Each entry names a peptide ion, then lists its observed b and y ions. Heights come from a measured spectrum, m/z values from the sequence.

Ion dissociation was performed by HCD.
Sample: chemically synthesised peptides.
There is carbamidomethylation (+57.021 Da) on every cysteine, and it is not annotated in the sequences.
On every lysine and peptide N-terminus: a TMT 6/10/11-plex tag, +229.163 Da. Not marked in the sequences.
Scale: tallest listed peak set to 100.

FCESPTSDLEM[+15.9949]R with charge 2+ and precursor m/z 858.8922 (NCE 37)
175.12/68% y1
322.15/13% y2
377.24/53% b1
537.27/36% b2
564.28/13% y4
666.31/73% b3
753.34/91% b4
951.44/14% b6
964.44/2% y8
1038.48/9% b7
1051.47/2% y9
1153.50/100% b8
1266.59/19% b9
1340.55/2% y11
1395.63/24% b10

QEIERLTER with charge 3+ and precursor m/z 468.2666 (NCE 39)
175.12/100% y1
203.11/3% y3^2
259.65/2% y4^2
304.16/10% y2
337.70/29% y5^2
358.23/43% b1
402.22/3% y6^2
405.21/31% y3
443.25/22% b5^2
458.76/27% y7^2
487.27/95% b2
499.80/4% b6^2
518.29/35% y4
523.29/7% y8^2
550.32/8% b7^2
600.36/21% b3
614.84/20% b8^2
729.40/10% b4
1045.56/2% y8

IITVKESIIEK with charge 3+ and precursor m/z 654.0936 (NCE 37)
343.25/69% b1
376.28/48% y1
456.34/34% b2
505.32/40% y2
507.36/25% b5^2
557.39/22% b3
571.88/44% b6^2
615.40/52% b7^2
618.40/51% y3
652.91/26% y7^2
656.45/13% b4
671.94/47% b8^2
702.45/19% y8^2
728.48/28% b9^2
731.49/20% y4
752.97/52% y9^2
793.00/31% b10^2
809.51/100% y10^2
818.52/40% y5
947.56/26% y6
1142.75/3% b6
1229.79/5% b7
1304.82/8% y7
1342.87/6% b8
1455.96/4% b9
1504.94/2% y9

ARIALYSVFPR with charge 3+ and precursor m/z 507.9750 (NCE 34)
175.12/36% y1
210.12/2% y3^2
229.16/35% b2^2
272.17/22% y2
285.70/4% b3^2
321.22/16% b4^2
377.76/17% b5^2
384.71/4% y6^2
419.24/32% y3
459.29/21% b6^2
502.81/69% b7^2
518.31/33% y4
552.34/100% b8^2
605.34/75% y5
625.88/73% b9^2
674.40/8% b10^2
754.51/5% b5
768.40/50% y6
881.49/13% y7
952.53/7% y8
1004.61/7% b7
1065.61/7% y9
1103.68/9% b8

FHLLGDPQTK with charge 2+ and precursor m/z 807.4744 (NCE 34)
376.28/8% y1
377.24/16% b1
477.32/7% y2
514.30/22% b2
605.38/2% y3
619.36/6% y9^2
627.38/21% b3
702.43/100% y4
740.47/15% b4
797.49/4% b5
817.46/4% y5
874.48/14% y6
912.51/62% b6
987.57/12% y7
1100.65/7% y8
1137.63/2% b8
1237.71/6% y9
1238.67/4% b9